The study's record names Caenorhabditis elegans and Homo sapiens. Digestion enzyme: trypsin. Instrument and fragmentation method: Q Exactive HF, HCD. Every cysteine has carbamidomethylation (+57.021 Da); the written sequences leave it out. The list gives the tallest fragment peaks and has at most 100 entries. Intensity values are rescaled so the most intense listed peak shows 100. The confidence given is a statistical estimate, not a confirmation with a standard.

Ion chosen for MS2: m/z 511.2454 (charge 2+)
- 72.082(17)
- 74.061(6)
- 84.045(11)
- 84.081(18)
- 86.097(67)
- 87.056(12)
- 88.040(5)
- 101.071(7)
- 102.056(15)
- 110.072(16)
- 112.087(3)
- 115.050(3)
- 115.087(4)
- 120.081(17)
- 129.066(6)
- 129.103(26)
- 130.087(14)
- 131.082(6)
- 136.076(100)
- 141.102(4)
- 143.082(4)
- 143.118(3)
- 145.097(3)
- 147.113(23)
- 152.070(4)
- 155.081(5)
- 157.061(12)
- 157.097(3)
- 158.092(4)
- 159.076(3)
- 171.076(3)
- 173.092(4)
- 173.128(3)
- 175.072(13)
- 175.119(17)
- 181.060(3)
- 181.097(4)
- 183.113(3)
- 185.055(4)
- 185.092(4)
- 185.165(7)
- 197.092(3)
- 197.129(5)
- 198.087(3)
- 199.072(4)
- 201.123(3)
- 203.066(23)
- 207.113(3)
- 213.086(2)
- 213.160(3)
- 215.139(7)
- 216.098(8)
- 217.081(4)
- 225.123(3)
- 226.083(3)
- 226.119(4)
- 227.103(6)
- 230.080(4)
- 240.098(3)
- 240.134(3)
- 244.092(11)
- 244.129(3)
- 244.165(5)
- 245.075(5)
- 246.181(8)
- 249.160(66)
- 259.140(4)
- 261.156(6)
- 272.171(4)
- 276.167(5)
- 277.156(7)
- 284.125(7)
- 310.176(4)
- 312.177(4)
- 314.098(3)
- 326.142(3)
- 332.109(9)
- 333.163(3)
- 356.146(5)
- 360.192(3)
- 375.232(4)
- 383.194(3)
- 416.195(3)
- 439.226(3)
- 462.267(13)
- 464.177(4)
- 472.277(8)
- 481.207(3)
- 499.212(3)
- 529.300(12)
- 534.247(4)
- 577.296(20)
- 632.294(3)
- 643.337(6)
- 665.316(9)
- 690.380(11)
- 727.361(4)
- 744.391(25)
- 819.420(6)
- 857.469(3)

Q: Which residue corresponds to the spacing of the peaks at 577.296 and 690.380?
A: Difference 113.084, in line with leucine or isoleucine (L/I) (residue mass 113.084).

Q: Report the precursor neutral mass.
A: It is 1020.476 Da, since (m/z − 1.00728) × 2 gives that value.

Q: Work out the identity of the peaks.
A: imm. L/I at 86.097, b2 at 203.066, y5 at 577.296, y1 at 175.119, imm. V at 72.082, imm. E at 102.056, y4 at 462.267, a2 at 175.072, y6 at 690.380, imm. E-H2O at 84.045, b3 at 332.109, y7 at 819.420, imm. T at 74.061, imm. D at 88.040, y2 at 276.167, y3 at 375.232, y2-NH3 at 259.140, b2-H2O at 185.055, y1-NH3 at 158.092, imm. R-NH3 at 112.087, b3-H2O at 314.098

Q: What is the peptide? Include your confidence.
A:
- SDELDSVTR: secure
Likely also present: YITNGPEVK (2+, m/z 510.77): y1 at 147.113, y2 at 246.181, b2 at 277.156, y4 at 472.277, y5 at 529.300, y6 at 643.337, y7 at 744.391, y8 at 857.469